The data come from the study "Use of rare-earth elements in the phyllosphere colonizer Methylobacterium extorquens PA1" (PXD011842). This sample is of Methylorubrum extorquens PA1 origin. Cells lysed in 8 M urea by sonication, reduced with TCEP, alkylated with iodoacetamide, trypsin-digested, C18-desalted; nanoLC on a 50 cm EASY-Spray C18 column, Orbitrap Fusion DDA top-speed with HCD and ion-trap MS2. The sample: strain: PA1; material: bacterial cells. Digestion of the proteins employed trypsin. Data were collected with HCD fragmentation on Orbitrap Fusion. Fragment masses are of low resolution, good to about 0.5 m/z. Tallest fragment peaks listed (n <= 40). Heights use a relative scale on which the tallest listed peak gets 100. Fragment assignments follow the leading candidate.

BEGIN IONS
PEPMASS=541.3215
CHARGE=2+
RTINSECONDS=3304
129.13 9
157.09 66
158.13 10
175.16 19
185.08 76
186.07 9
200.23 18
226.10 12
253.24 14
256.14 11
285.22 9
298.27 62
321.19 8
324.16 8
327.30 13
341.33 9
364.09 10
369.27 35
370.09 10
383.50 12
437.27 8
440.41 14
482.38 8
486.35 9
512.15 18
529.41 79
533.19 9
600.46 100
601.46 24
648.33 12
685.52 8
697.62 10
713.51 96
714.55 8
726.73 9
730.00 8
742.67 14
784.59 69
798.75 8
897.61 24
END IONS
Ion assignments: 600.46 = y5, 713.51 = y6, 529.41 = y4, 185.08 = b2, 784.59 = y7, 157.09 = a2 or y1-H2O, 298.27 = b3, 369.27 = b4, 601.46 = y5 M+1, 897.61 = y8, 175.16 = y1, 370.09 = b4 M+1, 341.33 = a4, 714.55 = y6 M+1, 482.38 = b5
Assignment: ALLALAPQER [0.99]
Mods: none
Formula: C48H84N14O14
Monoisotopic mass: 1080.6291 Da
Matched intensity: 72%
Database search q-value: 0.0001